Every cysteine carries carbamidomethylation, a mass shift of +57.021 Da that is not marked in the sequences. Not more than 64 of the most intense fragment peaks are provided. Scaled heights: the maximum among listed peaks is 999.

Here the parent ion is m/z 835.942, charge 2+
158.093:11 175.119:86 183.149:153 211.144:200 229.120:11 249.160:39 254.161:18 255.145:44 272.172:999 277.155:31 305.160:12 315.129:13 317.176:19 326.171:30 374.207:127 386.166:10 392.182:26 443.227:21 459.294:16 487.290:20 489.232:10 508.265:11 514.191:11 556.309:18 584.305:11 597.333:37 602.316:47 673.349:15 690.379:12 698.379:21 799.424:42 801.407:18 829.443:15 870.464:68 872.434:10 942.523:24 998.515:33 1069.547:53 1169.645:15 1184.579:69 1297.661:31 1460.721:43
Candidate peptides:
1. PLYLDAQATTPLDPR, 99%
PTMs: none
Formula: C75H119N19O24
Monoisotopic mass: 1669.8675 Da
Share of listed intensity explained: 93%
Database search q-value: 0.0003
Protein: cysteine desulfurase (g.33383, A0A1B6GW21)
Protein positions: 61-75
Observed mass: 1669.869 Da
Residues the ladder does not order: P1-L2, P11-D13
Fragment assignments: 272.172 y2+; 211.144 b2+; 183.149 a2+; 374.207 b3+; 175.119 y1+; 1184.579 y11+; 870.464 y8+; 1069.547 y10+; 602.316 b5+; 255.145 y2-NH3+; 1460.721 y13+; 799.424 y7+; 249.160 int LY-CO; 597.333 y5+; 998.515 y9+; 277.155 int LY; 1297.661 y12+; 326.171 int PLD; 392.182 int YLD; 698.379 y6+; 487.290 b4+; 801.407 b7+; 254.161 y2-H2O+; 459.294 a4+; 673.349 b6+; 315.129 int DAQ; 158.093 y1-NH3+; 584.305 b5-H2O+; 386.166 int DAQA; 872.434 b8+

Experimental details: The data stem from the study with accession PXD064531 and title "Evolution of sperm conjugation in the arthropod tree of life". The sample: organism: Cuerna striata; material: spermatostyles (pooled from several males); extract: SDS-PAGE gel slice, in-gel tryptic digest; fraction: gel slice 4. Proteins were subjected to digestion with trypsin. Data were collected on Orbitrap Fusion Lumos.